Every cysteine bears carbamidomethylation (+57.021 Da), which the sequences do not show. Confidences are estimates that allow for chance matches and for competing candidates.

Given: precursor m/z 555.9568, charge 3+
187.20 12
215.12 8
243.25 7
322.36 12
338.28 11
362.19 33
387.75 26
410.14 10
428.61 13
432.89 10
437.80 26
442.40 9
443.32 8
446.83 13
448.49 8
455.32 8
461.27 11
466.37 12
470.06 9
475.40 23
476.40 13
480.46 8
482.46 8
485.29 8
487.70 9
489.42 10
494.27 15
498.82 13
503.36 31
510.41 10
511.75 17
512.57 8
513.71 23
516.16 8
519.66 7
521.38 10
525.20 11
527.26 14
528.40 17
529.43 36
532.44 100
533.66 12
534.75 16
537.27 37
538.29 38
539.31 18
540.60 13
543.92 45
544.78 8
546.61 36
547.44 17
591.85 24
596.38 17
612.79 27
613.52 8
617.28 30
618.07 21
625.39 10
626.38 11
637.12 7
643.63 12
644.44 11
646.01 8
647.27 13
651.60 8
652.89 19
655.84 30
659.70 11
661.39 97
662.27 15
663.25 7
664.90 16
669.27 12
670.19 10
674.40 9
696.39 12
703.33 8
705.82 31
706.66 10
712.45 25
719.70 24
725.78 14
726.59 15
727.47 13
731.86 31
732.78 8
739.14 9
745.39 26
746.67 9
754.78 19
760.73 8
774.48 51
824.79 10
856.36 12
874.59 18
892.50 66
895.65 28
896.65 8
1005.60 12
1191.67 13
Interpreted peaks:
  362.19 y3
  475.40 y4
  532.44 y5
  661.39 y6
  774.48 y7
  387.75 y7++
  461.27 y8++
  511.75 y9++
  591.85 y10++
  655.84 y11++
  712.45 y12++
  243.25 b2
  745.39 b6
  892.50 b7
  446.83 b7++
  503.36 b8++
  1191.67 b10
  596.38 b10++
  652.89 b11++
  696.39 b12++
  338.28 b3-H2O
  626.38 b5-H2O
  1005.60 b8 or y9-NH3
  662.27 y6 iso1
Rank 1: EIIQCTFIEGLSQK
Certainty: 99%
Modified residues: only the fixed ones
Theoretical neutral mass: 1664.8444 Da
Mass error: +2.5 ppm
Share of listed intensity explained: 38%
Bond coverage: 11 of 13
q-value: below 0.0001
Source protein: RNA polymerase sigma factor (sigB, A0A0H3K9K0)
Protein positions: 213-226
Organism: Staphylococcus aureus
Observed mass: 1664.849 Da
Order taken from the database: E1-I2, Q13-K14

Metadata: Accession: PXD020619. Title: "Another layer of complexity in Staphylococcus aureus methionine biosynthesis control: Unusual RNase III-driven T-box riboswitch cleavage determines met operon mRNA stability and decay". The sample derives from Staphylococcus aureus subsp. aureus str. Newman. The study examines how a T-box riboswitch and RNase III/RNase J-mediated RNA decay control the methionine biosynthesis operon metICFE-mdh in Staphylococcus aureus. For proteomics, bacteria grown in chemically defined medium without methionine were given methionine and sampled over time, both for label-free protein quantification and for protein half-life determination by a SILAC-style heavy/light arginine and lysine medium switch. Experimental condition: strain: Newman; material: cells; medium: chemically defined medium without methionine; treatment: methionine addition after methionine deprivation; dose: 10 mM methionine; time: 60 min after methionine addition; method: Orbitrap Elite, label-free. Proteins were digested with trypsin. How were the ions fragmented? By CID. Fragments were measured at unit resolution, so match them within 0.5 m/z.